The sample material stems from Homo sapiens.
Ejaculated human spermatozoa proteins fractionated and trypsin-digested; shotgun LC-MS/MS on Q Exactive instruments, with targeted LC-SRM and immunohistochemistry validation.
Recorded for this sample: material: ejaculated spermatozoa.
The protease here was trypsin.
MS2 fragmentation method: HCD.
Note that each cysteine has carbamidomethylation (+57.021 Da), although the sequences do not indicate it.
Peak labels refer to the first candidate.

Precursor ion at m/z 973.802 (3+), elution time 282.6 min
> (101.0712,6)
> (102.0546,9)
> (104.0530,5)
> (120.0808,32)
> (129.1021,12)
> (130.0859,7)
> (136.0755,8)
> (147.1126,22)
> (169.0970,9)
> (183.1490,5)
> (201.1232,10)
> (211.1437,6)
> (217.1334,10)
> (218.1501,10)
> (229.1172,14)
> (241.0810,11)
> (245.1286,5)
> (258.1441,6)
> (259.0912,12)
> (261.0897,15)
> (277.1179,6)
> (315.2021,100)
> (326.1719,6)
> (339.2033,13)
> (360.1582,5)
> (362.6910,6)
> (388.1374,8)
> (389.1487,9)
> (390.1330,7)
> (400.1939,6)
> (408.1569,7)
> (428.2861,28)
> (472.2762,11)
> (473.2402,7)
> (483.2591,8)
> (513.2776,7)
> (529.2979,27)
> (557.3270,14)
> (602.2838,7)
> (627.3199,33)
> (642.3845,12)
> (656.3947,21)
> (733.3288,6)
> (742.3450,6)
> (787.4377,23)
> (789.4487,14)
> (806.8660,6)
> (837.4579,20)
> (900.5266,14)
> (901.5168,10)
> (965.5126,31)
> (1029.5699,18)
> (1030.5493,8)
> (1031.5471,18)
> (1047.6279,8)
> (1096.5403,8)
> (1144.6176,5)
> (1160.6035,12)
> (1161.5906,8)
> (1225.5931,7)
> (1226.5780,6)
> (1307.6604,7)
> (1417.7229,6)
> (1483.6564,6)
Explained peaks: 147.11 = y1+ +K, 218.15 = y2+ +A, 315.20 = y3+ +P, 428.29 = y4+ +I, 557.33 = y5+ +E, 656.39 = y6+ +V, 787.44 = y7+ +M, 900.53 = y8+ +I, 1029.57 = y9+ +E, 1160.60 = y10+ +M, 1307.66 = y11+ +F, 400.19 = b3+ +ENR, 513.28 = b4+ +I, 627.32 = b5+ +N, 362.69 = b6++ +P, 837.46 = b7+ +L, 965.51 = b8+ +Q, 483.26 = b8++, 1096.54 = b9+ +M, 1225.59 = b10+ +E, 742.35 = b12++ +EE, 806.87 = b13++ +E, 129.10 = y1-H2O+, 130.09 = y1-NH3+, 201.12 = y2-NH3+, 733.33 = b12-H2O++, 102.05 = a1+, 169.10 = int. PA, 183.15 = int. PL-CO, 211.14 = int. PL, 229.12 = int. VE, 241.08 = int. EE-H2O, 259.09 = int. EE, 261.09 = int. ME, 277.12 = int. EF, 339.20 = int. PLQ, 360.16 = int. MVE, 388.14 = int. EEE, 389.15 = int. QME, 390.13 = int. MEE, 408.16 = int. EFM, 473.24 = int. EIMV, 101.07 = immonium Q, 104.05 = immonium M, 120.08 = immonium F
Candidates: {"ENRINPLQMEEEEFMEIMVEIPAK": "99%"}
Share of listed intensity explained: 78%
Bond coverage: 20 of 23
Measured neutral mass: 2918.384 Da